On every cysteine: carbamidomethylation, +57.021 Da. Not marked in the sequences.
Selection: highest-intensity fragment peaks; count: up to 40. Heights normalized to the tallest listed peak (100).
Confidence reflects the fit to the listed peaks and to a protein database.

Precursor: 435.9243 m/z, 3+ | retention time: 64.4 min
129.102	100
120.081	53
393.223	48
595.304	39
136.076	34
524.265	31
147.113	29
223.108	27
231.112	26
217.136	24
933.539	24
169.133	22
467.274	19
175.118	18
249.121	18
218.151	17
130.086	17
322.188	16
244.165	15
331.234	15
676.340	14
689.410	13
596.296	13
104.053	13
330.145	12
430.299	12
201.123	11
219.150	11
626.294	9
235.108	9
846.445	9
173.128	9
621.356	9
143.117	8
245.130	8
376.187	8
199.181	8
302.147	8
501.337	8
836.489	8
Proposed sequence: IMKPFSTAVLAK (very strong)
Modifications: none
Formula: C61H104N14O15S
Monoisotopic mass: 1304.7526 Da
Bond coverage: 9 of 11
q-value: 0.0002
From protein: Mitogen-activated protein kinase HOG1 (HOG1, P32485)
Location: 54-65
Taxon: Saccharomyces cerevisiae
Measured neutral mass: 1304.751 Da
Matched peaks: {"104.053": "immonium M", "120.081": "immonium F", "129.102": "y1-H2O", "130.086": "y1-NH3", "147.113": "y1", "201.123": "y2-NH3", "217.136": "a2", "218.151": "y2", "245.130": "b2", "331.234": "y3", "430.299": "y4", "467.274": "y9++", "501.337": "y5", "689.410": "y7", "836.489": "y8", "933.539": "y9"}

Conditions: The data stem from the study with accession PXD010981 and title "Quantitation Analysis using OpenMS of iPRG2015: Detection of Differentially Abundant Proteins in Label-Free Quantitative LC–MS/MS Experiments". The sample derives from Saccharomyces cerevisiae. Protease for the digest: trypsin. MS instrument: Q Exactive | fragmentation: HCD.